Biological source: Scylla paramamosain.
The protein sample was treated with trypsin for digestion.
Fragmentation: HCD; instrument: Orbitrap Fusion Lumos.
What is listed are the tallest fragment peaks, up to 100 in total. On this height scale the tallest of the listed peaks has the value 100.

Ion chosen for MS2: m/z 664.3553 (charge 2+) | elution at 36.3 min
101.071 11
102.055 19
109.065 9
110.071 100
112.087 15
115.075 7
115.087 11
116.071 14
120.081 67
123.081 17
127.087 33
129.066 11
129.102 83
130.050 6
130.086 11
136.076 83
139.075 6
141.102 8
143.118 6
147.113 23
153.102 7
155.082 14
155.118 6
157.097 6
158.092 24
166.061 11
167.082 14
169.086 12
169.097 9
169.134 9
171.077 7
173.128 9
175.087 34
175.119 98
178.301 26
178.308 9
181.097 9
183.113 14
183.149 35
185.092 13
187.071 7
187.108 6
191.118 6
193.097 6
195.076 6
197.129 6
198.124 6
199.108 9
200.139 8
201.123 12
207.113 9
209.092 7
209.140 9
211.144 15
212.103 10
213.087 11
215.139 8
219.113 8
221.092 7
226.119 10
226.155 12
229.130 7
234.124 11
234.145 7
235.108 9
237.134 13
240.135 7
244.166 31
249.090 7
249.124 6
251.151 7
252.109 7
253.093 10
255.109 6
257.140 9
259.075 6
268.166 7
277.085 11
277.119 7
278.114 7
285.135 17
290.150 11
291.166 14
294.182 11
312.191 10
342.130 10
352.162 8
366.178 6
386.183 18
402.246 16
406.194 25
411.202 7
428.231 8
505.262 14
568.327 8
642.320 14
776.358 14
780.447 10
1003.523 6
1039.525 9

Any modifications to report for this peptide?
No, none.

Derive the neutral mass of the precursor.
It is 1326.696 Da, since (m/z − 1.00728) × 2 gives that value.

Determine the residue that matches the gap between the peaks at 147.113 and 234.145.
The gap comes to 87.032. The residue that fits is serine (S), residue mass 87.032.

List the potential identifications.
1) AGVPLTFHVDGSK	secure

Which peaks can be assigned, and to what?
110.071 H immonium, 129.102 y1-H2O+, 120.081 F immonium, 406.194 y4+, 147.113 y1+, 386.183 internal-TFH, 505.262 y5+, 291.166 y3+, 642.320 y6+, 130.086 y1-NH3+, 101.071 a2+, 294.182 internal-PLT-H2O, 129.066 b2+, 312.191 internal-PLT, 200.139 a3+, 352.162 internal-HVD, 234.145 y2+, 1003.523 y9+

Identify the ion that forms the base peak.
Peak m/z 110.071 -> H immonium: the immonium ion of histidine.

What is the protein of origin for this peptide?
Filamin-A (O3P69_013002, A0AAW0TTV3), residues 105 to 117.

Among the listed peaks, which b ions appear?
b2.